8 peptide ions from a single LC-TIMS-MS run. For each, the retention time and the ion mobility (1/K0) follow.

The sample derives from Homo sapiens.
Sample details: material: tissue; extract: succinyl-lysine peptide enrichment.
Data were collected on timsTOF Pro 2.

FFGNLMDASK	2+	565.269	39.5	0.895
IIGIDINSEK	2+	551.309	33.0	0.889
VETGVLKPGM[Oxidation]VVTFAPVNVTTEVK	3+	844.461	47.4	1.007
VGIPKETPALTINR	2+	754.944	30.1	1.054
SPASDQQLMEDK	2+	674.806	14.8	0.967
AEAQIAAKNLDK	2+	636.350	10.8	0.960
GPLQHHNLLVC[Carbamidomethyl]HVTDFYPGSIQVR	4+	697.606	40.6	0.958
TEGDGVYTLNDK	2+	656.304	19.1	0.956